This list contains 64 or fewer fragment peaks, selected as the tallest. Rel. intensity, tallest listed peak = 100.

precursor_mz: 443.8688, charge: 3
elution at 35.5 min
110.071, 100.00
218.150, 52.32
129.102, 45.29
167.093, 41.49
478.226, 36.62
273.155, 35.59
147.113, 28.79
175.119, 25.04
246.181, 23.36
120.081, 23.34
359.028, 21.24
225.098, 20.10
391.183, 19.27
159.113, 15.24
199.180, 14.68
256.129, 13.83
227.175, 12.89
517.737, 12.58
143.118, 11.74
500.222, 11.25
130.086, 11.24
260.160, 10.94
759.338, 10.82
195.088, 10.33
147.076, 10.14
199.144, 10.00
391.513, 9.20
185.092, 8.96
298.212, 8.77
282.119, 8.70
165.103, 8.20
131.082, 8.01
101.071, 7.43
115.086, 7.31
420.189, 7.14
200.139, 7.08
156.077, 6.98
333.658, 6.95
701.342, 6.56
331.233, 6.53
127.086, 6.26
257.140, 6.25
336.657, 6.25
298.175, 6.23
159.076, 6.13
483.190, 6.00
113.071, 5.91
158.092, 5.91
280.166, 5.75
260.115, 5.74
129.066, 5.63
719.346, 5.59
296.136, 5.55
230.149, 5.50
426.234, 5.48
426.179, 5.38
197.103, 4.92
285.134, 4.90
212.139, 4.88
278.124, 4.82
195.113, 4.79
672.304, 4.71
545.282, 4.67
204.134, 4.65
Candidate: ASHFQSH(+57.02)SSER [probable, 90%]
Modifications: carbamidomethylation on H7; Calculated mass: 1328.5858 Da; Explained intensity: 32%; Backbone bonds with an ion: 7 of 10; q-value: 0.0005; Taxon: Homo sapiens
Fragment ions: 110.07 = H immonium, 478.23 = y4, 175.12 = y1, 120.08 = F immonium, 517.74 = y8^2, 500.22 = internal SHFQ, 759.34 = y6, 131.08 = a2, 101.07 = Q immonium, 420.19 = y10^3, 336.66 = y5^2, 159.08 = b2, 158.09 = y1-NH3, 296.14 = b3, 278.12 = b3-H2O, 672.30 = y5

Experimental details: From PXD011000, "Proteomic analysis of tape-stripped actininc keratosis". In terms of species, the sample is from Homo sapiens. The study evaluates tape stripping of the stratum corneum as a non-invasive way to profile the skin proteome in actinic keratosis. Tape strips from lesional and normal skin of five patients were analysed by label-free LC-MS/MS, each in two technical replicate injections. Recorded for this sample: material: skin stratum corneum (tape strip); clinical group: normal skin. Digestion: trypsin. Mass spectrometer: Q Exactive. Fragmentation method: HCD.